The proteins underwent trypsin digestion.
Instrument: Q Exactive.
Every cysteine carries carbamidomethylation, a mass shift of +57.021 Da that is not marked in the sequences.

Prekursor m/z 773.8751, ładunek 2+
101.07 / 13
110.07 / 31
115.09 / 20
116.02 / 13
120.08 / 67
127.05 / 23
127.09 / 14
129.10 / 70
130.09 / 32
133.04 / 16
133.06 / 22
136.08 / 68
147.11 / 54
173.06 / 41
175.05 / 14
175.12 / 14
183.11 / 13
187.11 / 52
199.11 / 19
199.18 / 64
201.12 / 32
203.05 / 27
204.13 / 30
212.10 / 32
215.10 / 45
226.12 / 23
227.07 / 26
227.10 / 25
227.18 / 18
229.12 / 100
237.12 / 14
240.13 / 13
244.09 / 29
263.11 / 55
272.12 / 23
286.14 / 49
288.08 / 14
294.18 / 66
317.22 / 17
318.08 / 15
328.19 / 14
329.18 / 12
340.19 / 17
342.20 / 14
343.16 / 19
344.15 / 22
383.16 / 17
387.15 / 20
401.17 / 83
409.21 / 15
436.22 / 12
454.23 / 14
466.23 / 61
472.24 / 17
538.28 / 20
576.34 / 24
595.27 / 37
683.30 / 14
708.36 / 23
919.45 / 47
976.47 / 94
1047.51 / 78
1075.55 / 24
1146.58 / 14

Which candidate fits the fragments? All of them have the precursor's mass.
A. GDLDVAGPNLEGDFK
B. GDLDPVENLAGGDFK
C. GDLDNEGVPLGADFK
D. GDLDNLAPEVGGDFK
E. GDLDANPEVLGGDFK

The answer is A. Totals of matched b and y ions: 13 for A, 8 for B, 7 for C, 9 for D and 11 for E.

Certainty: 99%
Peak assignments: 120.08 -> F immonium | 129.10 -> y1-H2O | 130.09 -> y1-NH3 | 147.11 -> y1 | 173.06 -> b2 | 226.12 -> int(AGP) | 286.14 -> b3 | 294.18 -> y2 | 328.19 -> int(LDV) | 343.16 -> int(DVAG) | 344.15 -> int(DLD) | 383.16 -> b4-H2O | 401.17 -> b4 | 409.21 -> y3 | 454.23 -> int(PNLE) | 466.23 -> y4 | 595.27 -> y5 | 708.36 -> y6 | 919.45 -> y8 | 976.47 -> y9 | 1047.51 -> y10 | 1146.58 -> y11